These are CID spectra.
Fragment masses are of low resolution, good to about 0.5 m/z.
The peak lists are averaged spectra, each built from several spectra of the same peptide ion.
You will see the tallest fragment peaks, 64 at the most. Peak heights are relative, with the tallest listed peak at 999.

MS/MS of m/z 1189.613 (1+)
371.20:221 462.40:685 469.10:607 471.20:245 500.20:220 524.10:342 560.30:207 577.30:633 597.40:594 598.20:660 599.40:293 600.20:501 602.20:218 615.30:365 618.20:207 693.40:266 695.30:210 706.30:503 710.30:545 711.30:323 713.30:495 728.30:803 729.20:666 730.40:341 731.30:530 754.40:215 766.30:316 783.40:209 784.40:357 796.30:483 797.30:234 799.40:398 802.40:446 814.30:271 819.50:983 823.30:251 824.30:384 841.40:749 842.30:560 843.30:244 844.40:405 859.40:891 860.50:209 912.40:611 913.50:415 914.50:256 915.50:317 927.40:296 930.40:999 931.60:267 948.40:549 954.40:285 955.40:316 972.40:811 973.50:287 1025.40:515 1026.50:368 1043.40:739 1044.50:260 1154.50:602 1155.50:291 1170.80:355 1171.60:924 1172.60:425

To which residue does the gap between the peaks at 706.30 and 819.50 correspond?
Gap 113.20: leucine or isoleucine (L/I), residue mass 113.08.

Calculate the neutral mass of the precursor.
The m/z less the proton mass (1.00728), all multiplied by 1, is 1188.606 Da.

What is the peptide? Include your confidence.
IQELEDMLAK, secure

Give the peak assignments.
371.20 is b3, 577.30 is y5, 706.30 is y6, 710.30 is b6-H2O, 711.30 is b6-H2O iso1, 728.30 is b6, 802.40 is y7-NH3, 819.50 is y7, 841.40 is b7-H2O, 859.40 is b7, 860.50 is b7 iso1, 930.40 is y8-H2O, 931.60 is y8-H2O iso1, 948.40 is y8, 954.40 is b8-H2O, 972.40 is b8, 973.50 is b8 iso1, 1025.40 is b9-H2O, 1026.50 is b9-H2O iso1, 1043.40 is b9, 1044.50 is b9 iso1, 1171.60 is precursor-H2O

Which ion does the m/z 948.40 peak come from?
Ion y8 is the peak at m/z 948.40: the last 8 residues (ELEDMLAK), charge 1+.

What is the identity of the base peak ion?
Ion y8-H2O is the peak at m/z 930.40: the last 8 residues (ELEDMLAK), charge 1+ after loss of water.